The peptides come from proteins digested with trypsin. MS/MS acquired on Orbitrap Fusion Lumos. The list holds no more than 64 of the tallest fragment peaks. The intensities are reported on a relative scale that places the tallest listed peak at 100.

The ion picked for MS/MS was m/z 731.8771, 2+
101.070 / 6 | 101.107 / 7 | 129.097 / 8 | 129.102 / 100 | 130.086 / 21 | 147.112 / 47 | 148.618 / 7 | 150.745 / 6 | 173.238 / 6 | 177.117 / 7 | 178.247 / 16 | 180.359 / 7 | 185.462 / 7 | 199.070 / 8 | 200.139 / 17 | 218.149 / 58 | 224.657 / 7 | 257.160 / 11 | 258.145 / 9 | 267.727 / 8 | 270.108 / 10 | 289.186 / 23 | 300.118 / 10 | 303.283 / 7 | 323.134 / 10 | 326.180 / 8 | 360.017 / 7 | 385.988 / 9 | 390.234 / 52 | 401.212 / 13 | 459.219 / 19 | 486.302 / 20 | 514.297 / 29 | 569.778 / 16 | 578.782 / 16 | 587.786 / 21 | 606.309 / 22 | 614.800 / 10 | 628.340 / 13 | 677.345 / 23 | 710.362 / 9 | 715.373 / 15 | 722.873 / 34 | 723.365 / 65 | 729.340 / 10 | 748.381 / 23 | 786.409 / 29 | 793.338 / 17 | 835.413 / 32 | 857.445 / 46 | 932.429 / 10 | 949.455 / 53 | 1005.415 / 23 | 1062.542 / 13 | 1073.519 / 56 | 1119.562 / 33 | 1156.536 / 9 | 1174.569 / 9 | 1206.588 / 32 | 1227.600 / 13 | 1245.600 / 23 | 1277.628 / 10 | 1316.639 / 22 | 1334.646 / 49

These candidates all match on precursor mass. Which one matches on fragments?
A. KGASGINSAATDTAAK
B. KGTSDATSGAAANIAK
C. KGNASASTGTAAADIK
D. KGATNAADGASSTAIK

Answer: A
Matched b and y ions by option: 26 for A, 6 for B, 4 for C and 7 for D.

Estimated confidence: 99%
Fragment matches: 147.11 (y1+), 218.15 (y2+), 289.19 (y3+), 390.23 (y4+), 606.31 (y6+), 677.35 (y7+), 748.38 (y8+), 835.41 (y9+), 949.46 (y10+), 1062.54 (y11+), 1119.56 (y12+), 1206.59 (y13+), 1277.63 (y14+), 1334.65 (y15+), 257.16 (b3+), 401.21 (b5+), 514.30 (b6+), 628.34 (b7+), 715.37 (b8+), 786.41 (b9+), 857.45 (b10+), 1073.52 (b12+), 1174.57 (b13+), 587.79 (b13++), 1245.60 (b14+), 1316.64 (b15+), 129.10 (y1-H2O+), 130.09 (y1-NH3+), 200.14 (y2-H2O+), 932.43 (y10-NH3+), 326.18 (b4-H2O+), 578.78 (b13-H2O++), 1227.60 (b14-H2O+), 101.11 (a1+), 486.30 (a6+), 722.87 (precursor-H2O++), 723.37 (precursor-NH3++), 258.15 (internal SGI)